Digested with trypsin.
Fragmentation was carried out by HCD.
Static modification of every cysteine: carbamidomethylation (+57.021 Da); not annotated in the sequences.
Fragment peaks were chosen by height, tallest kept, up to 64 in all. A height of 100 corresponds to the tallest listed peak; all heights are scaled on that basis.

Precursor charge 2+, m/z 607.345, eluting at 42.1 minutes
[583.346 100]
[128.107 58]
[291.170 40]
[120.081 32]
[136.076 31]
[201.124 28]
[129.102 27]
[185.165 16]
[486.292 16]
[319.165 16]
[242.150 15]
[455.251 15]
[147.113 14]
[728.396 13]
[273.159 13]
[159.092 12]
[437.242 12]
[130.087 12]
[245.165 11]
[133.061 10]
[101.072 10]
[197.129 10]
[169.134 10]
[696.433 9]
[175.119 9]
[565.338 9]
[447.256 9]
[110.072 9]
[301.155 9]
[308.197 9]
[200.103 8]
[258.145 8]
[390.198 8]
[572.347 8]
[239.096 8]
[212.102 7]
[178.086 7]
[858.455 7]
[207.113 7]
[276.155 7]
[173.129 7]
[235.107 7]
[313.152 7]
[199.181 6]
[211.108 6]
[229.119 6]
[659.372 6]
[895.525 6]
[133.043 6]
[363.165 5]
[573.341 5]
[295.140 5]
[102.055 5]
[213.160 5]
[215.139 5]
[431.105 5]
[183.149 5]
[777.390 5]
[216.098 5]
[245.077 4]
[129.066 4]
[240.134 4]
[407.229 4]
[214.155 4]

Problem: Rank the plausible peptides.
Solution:
* [Acetyl]-LYAQIPPIEK, firm, 99%

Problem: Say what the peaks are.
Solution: 147.113 = y(1), 276.155 = y(2), 486.292 = y(4), 583.346 = y(5), 696.433 = y(6), 895.525 = y(8), 319.165 = b(2), 390.198 = b(3), 728.396 = b(6), 129.102 = y(1)-H2O, 130.087 = y(1)-NH3, 258.145 = y(2)-H2O, 565.338 = y(5)-H2O, 301.155 = b(2)-H2O, 128.107 = a(1), 291.170 = a(2), 200.103 = int AQ, 207.113 = int YA-CO, 214.155 = int QI-CO, 235.107 = int YA, 242.150 = int QI, 308.197 = int IPP, 363.165 = int YAQ, 437.242 = int PPIE, 101.072 = immonium Q, 102.055 = immonium E, 136.076 = immonium Y

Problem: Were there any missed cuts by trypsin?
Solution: None were missed.

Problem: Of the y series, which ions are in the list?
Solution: y1, y2, y4, y5, y6 and y8.

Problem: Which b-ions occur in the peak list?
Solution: b2, b3 and b6.